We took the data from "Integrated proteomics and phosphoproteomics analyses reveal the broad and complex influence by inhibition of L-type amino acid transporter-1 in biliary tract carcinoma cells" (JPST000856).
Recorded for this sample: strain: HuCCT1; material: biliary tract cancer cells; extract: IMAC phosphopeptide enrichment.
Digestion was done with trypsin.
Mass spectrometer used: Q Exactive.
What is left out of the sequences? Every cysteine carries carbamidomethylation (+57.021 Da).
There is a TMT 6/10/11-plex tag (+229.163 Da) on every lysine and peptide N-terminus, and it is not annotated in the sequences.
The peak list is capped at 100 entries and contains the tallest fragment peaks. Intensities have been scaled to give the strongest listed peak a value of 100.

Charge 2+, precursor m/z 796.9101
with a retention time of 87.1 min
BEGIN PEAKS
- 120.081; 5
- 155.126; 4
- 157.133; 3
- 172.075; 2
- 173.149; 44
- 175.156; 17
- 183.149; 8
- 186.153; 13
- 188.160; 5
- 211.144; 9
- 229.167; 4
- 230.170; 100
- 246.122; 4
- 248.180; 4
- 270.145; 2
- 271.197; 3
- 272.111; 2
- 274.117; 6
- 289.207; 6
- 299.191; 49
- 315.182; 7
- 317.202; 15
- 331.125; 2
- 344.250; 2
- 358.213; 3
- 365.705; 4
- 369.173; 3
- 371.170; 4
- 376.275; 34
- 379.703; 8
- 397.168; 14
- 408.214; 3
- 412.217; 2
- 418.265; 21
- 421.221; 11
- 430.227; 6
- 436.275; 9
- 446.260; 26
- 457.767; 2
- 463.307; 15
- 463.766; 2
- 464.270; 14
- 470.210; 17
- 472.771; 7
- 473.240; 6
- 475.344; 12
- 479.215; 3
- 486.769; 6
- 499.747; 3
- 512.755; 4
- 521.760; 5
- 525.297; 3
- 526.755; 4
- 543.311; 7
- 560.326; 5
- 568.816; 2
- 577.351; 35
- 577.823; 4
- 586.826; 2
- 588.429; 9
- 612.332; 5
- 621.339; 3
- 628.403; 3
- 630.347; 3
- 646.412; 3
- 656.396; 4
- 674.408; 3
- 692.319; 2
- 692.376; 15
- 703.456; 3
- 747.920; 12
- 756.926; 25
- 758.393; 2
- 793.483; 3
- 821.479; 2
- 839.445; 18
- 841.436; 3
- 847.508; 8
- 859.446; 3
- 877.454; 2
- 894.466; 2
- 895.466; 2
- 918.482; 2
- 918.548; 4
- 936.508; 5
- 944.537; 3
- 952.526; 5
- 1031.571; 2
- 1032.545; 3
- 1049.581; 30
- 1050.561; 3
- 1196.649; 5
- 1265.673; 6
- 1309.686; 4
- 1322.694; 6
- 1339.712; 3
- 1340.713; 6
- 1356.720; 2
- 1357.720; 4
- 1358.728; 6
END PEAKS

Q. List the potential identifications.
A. S(+79.97)FPLFDNSK (secure)

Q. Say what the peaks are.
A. 230.170 = intact tag, 577.351 = y3, 376.275 = y1, 1049.581 = y7, 446.260 = b2-H3PO4, 839.445 = y5, 463.307 = y2, 692.376 = y4, 397.168 = b1, 747.920 = prec-H3PO4 2+, 543.311 = b3-H3PO4, 473.240 = internal-PLFD, 1196.649 = y8, 952.526 = y6, 560.326 = y3-NH3, 120.081 = Imm-F, 656.396 = b4-H3PO4, 525.297 = y7 2+, 369.173 = a1, 358.213 = internal-FPL, 1031.571 = y7-H2O

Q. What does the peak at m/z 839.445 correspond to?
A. m/z 839.445 is labelled y5, which refers to the last 5 residues (FDNSK), charge 1+.